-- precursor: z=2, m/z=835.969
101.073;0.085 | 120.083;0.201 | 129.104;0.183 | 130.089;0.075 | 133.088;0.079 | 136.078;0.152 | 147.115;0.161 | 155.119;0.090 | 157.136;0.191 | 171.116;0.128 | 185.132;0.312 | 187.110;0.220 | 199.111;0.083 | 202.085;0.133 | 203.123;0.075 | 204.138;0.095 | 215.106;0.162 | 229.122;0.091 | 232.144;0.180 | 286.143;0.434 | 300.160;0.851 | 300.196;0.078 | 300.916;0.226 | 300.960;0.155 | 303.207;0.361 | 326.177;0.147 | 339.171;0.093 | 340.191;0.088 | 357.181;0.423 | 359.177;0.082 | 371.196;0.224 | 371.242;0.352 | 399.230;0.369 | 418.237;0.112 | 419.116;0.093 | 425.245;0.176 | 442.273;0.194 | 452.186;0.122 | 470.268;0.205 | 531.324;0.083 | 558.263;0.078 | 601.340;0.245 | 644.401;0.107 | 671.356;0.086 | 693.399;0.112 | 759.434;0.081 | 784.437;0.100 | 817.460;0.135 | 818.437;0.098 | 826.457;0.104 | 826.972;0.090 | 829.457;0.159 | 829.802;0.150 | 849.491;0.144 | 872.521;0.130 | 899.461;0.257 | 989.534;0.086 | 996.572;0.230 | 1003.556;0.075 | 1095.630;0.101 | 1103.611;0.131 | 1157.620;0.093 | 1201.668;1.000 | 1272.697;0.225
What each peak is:
204.138,y1 +K(+57.02)
303.207,y2 +V
418.237,y3 +D
531.324,y4 +L
644.401,y5 +L
759.434,y6 +D
872.521,y7 +L
1003.556,y8 +M
1201.668,y10 +PT
601.340,y10^2
1272.697,y11 +A
185.132,b2 +LA
300.160,b3 +D
399.230,b4 +V
470.268,b5 +A
187.110,y1-17
157.136,a2
442.273,a5
826.972,p-18^2
171.116,VA internal
199.111,PT internal
215.106,DV internal
229.122,LD internal
286.143,ADV internal
357.181,ADVA internal
671.356,PTMLDL internal
Interpretation: LADVAPTMLDLLDVK(+57.02)
Match confidence: 30%
Next best: LADVAPTMLDLLD(+57.02)VK 10%
The fragments leave the site open.

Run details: Sample details: material: bacterial cells; medium: meat simulation medium; time: exponential growth phase. Digestion was done with trypsin. Spectra from Q Exactive HF-X, fragmentation method HCD.